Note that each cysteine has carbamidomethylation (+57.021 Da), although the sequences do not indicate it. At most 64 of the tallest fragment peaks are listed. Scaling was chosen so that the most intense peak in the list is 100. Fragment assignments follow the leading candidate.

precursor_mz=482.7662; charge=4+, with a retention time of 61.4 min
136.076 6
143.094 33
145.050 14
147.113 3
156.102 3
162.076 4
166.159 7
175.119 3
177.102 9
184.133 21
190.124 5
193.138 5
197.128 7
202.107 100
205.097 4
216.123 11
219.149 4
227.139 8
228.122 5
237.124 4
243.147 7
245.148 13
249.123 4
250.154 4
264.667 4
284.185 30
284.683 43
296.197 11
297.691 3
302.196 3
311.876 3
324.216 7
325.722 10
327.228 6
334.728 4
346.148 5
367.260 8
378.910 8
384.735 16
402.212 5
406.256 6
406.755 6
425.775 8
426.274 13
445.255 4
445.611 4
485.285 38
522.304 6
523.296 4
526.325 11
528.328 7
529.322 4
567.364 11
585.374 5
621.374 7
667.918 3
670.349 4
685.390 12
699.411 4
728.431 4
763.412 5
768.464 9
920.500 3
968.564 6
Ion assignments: 147.113 (y1), 920.500 (y7), 763.412 (y12++), 136.076 (Imm-Y)
Putative peptide: VGFVTYNKVLHFYNVK
Estimated probability: 90%
PTMs: none; Calculated mass: 1927.0356 Da; Precursor error: +0.0 ppm; Intensity explained: 3%; Backbone bonds with an ion: 3 of 15; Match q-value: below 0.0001; Residues whose order the peaks leave open: V1-V4, T5-V9, L10-V15

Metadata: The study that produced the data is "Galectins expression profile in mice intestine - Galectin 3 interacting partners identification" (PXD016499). Organism: Mus musculus. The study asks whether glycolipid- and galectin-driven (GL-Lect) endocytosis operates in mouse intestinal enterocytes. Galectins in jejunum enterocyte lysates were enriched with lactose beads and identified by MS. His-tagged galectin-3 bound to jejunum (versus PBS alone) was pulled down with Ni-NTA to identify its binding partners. Sample conditions: strain: C57BL/6; material: jejunum enterocytes. The digestion used trypsin. The method of fragmentation was HCD.